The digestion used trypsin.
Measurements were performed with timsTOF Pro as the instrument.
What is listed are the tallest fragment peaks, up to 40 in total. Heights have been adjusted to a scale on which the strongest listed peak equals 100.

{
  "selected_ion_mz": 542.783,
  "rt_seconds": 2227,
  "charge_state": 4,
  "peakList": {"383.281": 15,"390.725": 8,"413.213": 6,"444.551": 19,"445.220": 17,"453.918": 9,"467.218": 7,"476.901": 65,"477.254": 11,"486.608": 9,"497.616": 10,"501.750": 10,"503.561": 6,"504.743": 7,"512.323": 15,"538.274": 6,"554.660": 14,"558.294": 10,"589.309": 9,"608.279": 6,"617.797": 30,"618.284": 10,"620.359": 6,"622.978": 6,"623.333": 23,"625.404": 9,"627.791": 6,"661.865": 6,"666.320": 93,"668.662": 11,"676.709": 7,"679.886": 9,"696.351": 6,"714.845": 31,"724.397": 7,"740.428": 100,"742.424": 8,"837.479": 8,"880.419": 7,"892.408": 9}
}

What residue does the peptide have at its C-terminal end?
R, arginine.

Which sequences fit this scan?
RLLELDPPPEQDVEHPGAR 0.99

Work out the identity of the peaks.
mz,ion
383.281,b3
444.551,y12+++
476.901,y13+++
504.743,y9++
512.323,b4
538.274,precursor-H2O++++
617.797,y11++
625.404,b5
666.320,y6
714.845,y13++
740.428,b6
837.479,b7
880.419,y8